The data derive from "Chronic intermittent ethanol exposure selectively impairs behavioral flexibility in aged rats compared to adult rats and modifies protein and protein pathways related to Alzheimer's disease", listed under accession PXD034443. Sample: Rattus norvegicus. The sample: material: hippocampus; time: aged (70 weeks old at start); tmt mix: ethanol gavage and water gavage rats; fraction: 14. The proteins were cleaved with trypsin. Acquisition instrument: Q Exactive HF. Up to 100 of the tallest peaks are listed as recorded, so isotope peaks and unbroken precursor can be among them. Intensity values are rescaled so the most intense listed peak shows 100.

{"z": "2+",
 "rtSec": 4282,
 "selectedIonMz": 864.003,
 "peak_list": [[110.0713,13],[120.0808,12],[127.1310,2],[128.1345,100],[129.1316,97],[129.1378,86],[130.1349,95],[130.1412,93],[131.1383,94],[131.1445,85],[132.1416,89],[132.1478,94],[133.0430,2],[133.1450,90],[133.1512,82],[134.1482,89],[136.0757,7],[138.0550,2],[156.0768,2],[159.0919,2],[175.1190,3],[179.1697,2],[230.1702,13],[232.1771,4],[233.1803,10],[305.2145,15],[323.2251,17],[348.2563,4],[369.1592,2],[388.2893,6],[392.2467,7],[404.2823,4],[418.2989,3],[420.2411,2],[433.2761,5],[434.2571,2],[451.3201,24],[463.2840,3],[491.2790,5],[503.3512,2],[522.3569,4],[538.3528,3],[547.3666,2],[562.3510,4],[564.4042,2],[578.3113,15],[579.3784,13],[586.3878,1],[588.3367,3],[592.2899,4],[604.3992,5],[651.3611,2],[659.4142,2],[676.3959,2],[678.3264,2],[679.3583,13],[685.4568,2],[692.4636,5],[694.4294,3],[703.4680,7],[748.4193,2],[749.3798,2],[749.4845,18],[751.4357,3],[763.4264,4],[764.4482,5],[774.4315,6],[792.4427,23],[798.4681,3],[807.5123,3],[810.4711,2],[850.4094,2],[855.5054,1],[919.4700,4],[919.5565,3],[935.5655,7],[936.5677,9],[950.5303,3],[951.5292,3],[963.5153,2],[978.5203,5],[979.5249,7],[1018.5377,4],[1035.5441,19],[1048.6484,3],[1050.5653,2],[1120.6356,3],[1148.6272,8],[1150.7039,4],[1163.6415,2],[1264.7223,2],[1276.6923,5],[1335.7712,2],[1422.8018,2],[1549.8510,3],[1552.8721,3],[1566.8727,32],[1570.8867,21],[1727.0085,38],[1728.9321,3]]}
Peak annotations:
- reporter, 127.1310
- reporter, 128.1345
- reporter, 129.1316
- reporter, 129.1378
- reporter, 130.1349
- reporter, 130.1412
- reporter, 131.1383
- reporter, 131.1445
- reporter, 132.1416
- reporter, 132.1478
- reporter, 133.1450
- reporter, 133.1512
- reporter, 134.1482
- immonium W, 159.0919
- whole tag, 305.2145
- b1, 392.2467
- y1, 451.3201
- b2, 463.2840
- y2-NH3, 562.3510
- b3, 578.3113
- y2, 579.3784
- a4, 651.3611
- b4, 679.3583
- y3, 692.4636
- y4, 749.4845
- a5, 764.4482
- b5-H2O, 774.4315
- b5, 792.4427
- y5, 935.5655
- a6, 950.5303
- a6 M+1, 951.5292
- b6, 978.5203
- b7, 1035.5441
- y6, 1048.6484
- a8, 1120.6356
- b8, 1148.6272
- y8, 1264.7223
- b9, 1276.6923
- y9, 1335.7712
- p, 1727.0085
Peptide call: (tmtpro)-SADTLWGIQK(tmtpro)
Posterior probability: 99%
Close rivals: none
PTMs: a TMTpro tag on the N-terminus and a TMTpro tag on K10 | Share of listed intensity explained: 83% | Bond coverage: 9 of 9 | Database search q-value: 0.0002 | Observed mass: 1725.991 Da | Order taken from the database: none